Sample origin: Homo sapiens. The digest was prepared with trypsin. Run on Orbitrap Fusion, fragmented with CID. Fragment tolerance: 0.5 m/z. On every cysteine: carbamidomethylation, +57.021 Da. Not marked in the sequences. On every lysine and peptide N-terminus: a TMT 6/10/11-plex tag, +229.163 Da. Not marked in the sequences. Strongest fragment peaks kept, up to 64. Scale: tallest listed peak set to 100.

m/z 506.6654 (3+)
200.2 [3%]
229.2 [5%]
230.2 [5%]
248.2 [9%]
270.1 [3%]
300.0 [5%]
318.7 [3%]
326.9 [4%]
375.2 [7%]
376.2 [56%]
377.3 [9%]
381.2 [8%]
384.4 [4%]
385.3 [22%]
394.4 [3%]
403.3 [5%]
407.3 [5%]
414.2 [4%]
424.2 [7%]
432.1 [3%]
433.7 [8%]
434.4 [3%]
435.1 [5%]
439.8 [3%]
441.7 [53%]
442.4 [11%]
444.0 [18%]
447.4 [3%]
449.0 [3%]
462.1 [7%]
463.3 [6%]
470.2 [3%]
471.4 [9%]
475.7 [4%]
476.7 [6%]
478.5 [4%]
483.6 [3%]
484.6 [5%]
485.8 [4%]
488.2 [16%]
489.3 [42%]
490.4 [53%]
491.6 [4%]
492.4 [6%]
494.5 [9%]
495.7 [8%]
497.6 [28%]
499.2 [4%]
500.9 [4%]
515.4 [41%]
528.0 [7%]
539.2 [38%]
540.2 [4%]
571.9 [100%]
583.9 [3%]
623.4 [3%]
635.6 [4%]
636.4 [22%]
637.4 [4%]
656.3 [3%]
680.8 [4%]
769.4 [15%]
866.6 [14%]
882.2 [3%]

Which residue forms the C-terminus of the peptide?
Lysine [K].

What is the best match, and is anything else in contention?
AAQVGLLFLK
Certainty: 98%

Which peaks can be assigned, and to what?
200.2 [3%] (n/a)
229.2 [5%] (n/a)
230.2 [5%] (n/a)
248.2 [9%] (n/a)
270.1 [3%] (n/a)
300.0 [5%] (n/a)
318.7 [3%] (n/a)
326.9 [4%] (n/a)
375.2 [7%] (n/a)
376.2 [56%] (y1)
377.3 [9%] (y1 M+1)
381.2 [8%] (n/a)
384.4 [4%] (n/a)
385.3 [22%] (b6^2)
394.4 [3%] (n/a)
403.3 [5%] (n/a)
407.3 [5%] (n/a)
414.2 [4%] (n/a)
424.2 [7%] (n/a)
432.1 [3%] (n/a)
433.7 [8%] (n/a)
434.4 [3%] (n/a)
435.1 [5%] (n/a)
439.8 [3%] (n/a)
441.7 [53%] (b7^2)
442.4 [11%] (n/a)
444.0 [18%] (n/a)
447.4 [3%] (n/a)
449.0 [3%] (n/a)
462.1 [7%] (n/a)
463.3 [6%] (n/a)
470.2 [3%] (n/a)
471.4 [9%] (y2-H2O)
475.7 [4%] (n/a)
476.7 [6%] (n/a)
478.5 [4%] (n/a)
483.6 [3%] (n/a)
484.6 [5%] (n/a)
485.8 [4%] (n/a)
488.2 [16%] (n/a)
489.3 [42%] (y2)
490.4 [53%] (n/a)
491.6 [4%] (n/a)
492.4 [6%] (n/a)
494.5 [9%] (n/a)
495.7 [8%] (n/a)
497.6 [28%] (n/a)
499.2 [4%] (n/a)
500.9 [4%] (n/a)
515.4 [41%] (b8^2)
528.0 [7%] (n/a)
539.2 [38%] (n/a)
540.2 [4%] (n/a)
571.9 [100%] (b9^2)
583.9 [3%] (n/a)
623.4 [3%] (n/a)
635.6 [4%] (n/a)
636.4 [22%] (y3)
637.4 [4%] (y3 M+1)
656.3 [3%] (b5)
680.8 [4%] (n/a)
769.4 [15%] (b6)
866.6 [14%] (n/a)
882.2 [3%] (n/a)

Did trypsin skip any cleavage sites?
Zero missed sites.